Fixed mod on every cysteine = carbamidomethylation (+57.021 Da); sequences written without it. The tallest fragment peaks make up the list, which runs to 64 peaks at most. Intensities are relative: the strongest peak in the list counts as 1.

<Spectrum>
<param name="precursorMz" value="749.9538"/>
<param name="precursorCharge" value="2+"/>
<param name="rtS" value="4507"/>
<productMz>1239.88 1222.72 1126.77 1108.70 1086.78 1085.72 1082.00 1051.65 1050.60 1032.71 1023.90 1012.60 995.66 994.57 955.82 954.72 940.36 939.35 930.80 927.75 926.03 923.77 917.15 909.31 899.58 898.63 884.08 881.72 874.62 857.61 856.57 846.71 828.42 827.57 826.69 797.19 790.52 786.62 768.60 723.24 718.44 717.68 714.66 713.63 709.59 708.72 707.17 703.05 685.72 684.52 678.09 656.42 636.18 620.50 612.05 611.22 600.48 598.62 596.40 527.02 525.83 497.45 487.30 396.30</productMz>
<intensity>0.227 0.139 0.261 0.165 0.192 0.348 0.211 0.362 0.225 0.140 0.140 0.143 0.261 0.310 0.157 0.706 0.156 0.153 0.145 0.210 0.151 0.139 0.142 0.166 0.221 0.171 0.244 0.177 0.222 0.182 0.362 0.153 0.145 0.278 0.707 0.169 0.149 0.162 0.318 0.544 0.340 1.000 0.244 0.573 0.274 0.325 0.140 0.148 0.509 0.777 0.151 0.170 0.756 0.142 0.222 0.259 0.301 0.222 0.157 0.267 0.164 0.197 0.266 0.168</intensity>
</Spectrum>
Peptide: EVGQMKLLINLIK (near certain)
Mods: none; Elemental formula: C68H123N17O18S; Calculated mass: 1497.8953 Da; Share of listed intensity explained: 38%; Bonds covered: 9 of 12; Protein match: Albumin (ALB, P19121); Residues: 550-562; Measured neutral mass: 1497.893 Da; Order not shown by the fragments: E1-V2, G3-Q4, I12-K13
Marked peaks:
y4: 487.30
y5 +I: 600.48
y6 +L: 713.63
y7 +L: 826.69
y8 +K: 954.72
y9 +M: 1085.72
y11^2+ +GQ: 636.18
b7: 786.62
b8 +L: 899.58
b9 +I: 1012.60
b10 +N: 1126.77
b11 +L: 1239.88
b4-H2O: 396.30
b6-NH3: 656.42
b9-H2O: 994.57
b10-H2O: 1108.70
b11-NH3: 1222.72
y6 M+1: 714.66
y7 M+1: 827.57
y8 M+1: 955.82
y9 M+1: 1086.78

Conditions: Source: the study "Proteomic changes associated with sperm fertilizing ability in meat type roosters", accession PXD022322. Sample species: Gallus gallus. The sample: material: spermatozoa. Enzyme: trypsin. The experiment used LTQ Orbitrap Velos as its mass spectrometer. Fragments were measured at unit resolution, so match them within 0.5 m/z.